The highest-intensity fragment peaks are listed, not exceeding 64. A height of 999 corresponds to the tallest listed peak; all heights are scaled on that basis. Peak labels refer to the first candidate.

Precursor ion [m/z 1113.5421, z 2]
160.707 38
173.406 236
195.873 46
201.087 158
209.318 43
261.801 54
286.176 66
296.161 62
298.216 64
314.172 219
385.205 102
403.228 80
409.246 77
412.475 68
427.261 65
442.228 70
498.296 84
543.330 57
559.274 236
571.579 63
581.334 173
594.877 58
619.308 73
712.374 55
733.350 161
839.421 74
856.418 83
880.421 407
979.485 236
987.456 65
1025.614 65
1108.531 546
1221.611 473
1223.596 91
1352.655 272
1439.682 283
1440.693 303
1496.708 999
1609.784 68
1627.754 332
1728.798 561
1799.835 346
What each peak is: 403.228 is y3, 619.308 is y5, 733.350 is y6, 880.421 is y7, 979.485 is y8, 1108.531 is y9, 1221.611 is y10, 1352.655 is y11, 1439.682 is y12, 1496.708 is y13, 1627.754 is y14, 1728.798 is y15, 1799.835 is y16, 201.087 is b2, 314.172 is b3, 427.261 is b4, 498.296 is b5, 296.161 is b3-H2O, 409.246 is b4-H2O, 581.334 is b6-H2O, 712.374 is b7-H2O, 856.418 is b9-H2O, 987.456 is b10-H2O, 286.176 is a3, 1440.693 is y12 isotope
Assignment: EALLATMGSMIEVFNSEVER
Confidence in the match: 99%
Modified residues: none
Formula: C95H156N24O33S2
Calculated mass: 2225.0708 Da
Error: -0.5 ppm
Explained intensity: 81%
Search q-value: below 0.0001
Organism: Ferrimicrobium acidiphilum

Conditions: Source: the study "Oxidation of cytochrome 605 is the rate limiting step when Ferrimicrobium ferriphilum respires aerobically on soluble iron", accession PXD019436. Derived from Ferrimicrobium acidiphilum DSM 19497. Conditions of this sample: strain: DSM 19497; material: cells. The peptides come from proteins digested with trypsin. Acquisition details: instrument Orbitrap Fusion, fragmentation HCD.